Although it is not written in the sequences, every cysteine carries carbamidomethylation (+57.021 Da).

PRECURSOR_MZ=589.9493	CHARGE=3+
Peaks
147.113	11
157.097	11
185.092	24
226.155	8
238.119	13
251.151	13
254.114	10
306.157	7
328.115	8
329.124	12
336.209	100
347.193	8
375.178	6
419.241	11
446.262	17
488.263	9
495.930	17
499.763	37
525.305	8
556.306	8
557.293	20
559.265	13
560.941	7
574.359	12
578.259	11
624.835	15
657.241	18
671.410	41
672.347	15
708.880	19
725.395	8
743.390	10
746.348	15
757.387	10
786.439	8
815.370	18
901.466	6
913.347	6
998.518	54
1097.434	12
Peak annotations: 147.11: y1 | 157.10: a2 | 185.09: b2 | 226.16: internal PK | 251.15: internal HL | 254.11: b3-H3PO4 | 306.16: internal PAH | 328.12: internal PDD | 329.12: b6^2 | 336.21: y6^2 | 347.19: y3 | 419.24: internal PAHL | 446.26: y4 | 499.76: y9^2 | 525.31: internal PKVAE | 556.31: y10^2 | 557.29: prec-H3PO4^3 | 559.27: b6-H3PO4 | 560.94: y15^3 | 574.36: y5 | 624.84: y11^2 | 657.24: b6 | 671.41: y6 | 672.35: b7-H3PO4 | 708.88: y13^2 | 743.39: y14-H3PO4^2 | 786.44: y7 | 901.47: y8 | 998.52: y9 | 1097.43: b10
Best hit: SPS[Phospho]PAHLPDDPKVAEK (95%)
Calculated mass: 1766.8240 Da | Precursor mass error: +1.2 ppm | Matched intensity: 83% | Bonds covered: 13 of 15 | Neutral mass: 1766.826 Da

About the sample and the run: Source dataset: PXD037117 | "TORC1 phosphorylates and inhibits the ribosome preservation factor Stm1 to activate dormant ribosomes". Species in the dataset: Saccharomyces cerevisiae and Homo sapiens. Conditions of this sample: extract: phosphopeptides (Fe(III)-IMAC enrichment). Instrument: Orbitrap Fusion Lumos.